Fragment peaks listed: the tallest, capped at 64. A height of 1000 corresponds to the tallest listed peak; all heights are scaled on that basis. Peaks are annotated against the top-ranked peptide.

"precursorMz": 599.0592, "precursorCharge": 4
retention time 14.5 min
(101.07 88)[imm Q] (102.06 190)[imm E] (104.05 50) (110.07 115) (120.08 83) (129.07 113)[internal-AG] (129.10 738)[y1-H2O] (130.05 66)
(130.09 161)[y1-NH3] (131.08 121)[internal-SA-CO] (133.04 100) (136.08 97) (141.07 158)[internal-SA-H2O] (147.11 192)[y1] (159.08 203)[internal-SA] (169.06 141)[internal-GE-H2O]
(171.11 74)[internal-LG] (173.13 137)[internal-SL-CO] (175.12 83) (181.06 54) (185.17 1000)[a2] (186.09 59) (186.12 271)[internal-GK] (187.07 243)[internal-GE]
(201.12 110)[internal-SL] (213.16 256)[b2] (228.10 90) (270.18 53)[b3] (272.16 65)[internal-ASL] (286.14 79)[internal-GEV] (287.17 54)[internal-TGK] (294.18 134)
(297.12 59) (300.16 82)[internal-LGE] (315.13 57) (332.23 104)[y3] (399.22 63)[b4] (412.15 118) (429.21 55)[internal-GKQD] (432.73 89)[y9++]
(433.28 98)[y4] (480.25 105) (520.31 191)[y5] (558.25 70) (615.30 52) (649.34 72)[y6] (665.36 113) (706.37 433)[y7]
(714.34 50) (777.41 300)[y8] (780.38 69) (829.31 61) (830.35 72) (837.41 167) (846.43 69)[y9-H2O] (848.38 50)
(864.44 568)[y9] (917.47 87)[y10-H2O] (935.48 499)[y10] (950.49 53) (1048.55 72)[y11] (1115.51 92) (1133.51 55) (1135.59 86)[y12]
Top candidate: VLGEVGKQDSSSASLASAGESTGKK (99%)
Modifications: none
Formula: C98H169N29O40
Monoisotopic mass: 2392.2082 Da
Precursor error: -0.2 ppm
Bond coverage: 14 of 24
Protein: NK-tumor recognition protein (NKTR, P30414)
Residues whose order the peaks leave open: V1-L2, V5-A13, G23-K24

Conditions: The sample under study is from Homo sapiens. Sample conditions: strain: HUVEC (primary human umbilical vein endothelial cells); material: endothelial cells; treatment: interleukin 1-beta; extract: nuclear protein fraction; method: label-free DDA, Q Exactive. Protease for the digest: trypsin. Fragmentation was carried out by HCD.